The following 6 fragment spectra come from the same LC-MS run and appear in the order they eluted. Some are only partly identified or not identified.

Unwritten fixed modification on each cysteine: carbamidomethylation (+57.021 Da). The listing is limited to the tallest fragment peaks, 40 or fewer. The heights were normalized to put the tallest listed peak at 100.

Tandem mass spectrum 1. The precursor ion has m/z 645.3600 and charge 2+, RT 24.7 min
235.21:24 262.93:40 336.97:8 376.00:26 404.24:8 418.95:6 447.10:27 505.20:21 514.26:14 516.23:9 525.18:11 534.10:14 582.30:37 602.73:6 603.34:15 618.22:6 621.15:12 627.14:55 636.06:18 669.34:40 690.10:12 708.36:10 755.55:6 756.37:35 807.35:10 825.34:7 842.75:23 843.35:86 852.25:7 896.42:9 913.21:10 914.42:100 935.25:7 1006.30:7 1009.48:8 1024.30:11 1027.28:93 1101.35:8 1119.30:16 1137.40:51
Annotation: -
Putative IDs: unknown

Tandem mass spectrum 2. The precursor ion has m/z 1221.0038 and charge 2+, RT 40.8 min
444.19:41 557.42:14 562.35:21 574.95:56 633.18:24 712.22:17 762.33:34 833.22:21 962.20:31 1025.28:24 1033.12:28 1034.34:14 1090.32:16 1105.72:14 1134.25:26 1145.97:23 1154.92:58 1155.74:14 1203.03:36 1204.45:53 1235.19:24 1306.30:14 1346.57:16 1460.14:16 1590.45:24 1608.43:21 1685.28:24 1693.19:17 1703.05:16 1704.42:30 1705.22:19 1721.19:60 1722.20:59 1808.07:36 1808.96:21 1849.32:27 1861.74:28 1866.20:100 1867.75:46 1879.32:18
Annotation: -
Putative IDs: no reliable match

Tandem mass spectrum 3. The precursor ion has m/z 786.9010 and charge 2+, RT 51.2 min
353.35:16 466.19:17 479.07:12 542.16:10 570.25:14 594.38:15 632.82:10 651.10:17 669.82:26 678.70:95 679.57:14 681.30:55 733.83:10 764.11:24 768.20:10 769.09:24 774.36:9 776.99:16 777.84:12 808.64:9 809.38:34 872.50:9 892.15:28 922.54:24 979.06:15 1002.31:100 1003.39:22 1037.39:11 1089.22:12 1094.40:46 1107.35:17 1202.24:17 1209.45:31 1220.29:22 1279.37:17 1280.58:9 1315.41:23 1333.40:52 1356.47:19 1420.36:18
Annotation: -
Putative IDs: unidentified

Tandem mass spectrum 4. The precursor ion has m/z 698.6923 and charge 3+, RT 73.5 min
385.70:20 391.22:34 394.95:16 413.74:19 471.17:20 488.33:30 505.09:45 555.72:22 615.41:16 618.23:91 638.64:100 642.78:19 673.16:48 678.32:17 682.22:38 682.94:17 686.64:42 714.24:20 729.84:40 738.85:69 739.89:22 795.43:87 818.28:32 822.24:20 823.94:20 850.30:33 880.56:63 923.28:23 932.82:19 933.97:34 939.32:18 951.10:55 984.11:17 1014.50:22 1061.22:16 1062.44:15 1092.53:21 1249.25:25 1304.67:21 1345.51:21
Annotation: -
Putative IDs: no reliable match

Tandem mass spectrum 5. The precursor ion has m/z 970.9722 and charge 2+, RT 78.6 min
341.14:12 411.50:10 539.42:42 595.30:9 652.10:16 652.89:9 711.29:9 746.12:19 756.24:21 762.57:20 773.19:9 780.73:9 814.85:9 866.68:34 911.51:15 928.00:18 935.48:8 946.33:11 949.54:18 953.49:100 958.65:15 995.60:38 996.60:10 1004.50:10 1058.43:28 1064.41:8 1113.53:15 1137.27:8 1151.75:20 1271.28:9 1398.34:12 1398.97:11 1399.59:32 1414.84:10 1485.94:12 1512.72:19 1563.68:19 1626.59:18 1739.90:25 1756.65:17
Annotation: -
Putative IDs: unknown

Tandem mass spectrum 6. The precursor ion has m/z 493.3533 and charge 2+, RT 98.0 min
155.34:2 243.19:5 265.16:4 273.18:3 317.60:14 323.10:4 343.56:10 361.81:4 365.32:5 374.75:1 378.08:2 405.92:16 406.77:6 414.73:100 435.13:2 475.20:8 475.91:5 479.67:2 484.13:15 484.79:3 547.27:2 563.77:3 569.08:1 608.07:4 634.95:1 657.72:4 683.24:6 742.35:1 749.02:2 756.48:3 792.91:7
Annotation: -
Putative IDs: unassigned

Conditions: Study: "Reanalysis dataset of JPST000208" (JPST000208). The sample was obtained from Homo sapiens. Sample conditions: material: cultured cells; health: colorectal cancer; mixed cell lines: SW480 (non-metastatic) and SW620 (metastatic). The proteins underwent trypsin digestion. Data acquired on LTQ Orbitrap Velos. MS2 resolution: low (0.5 m/z tolerance).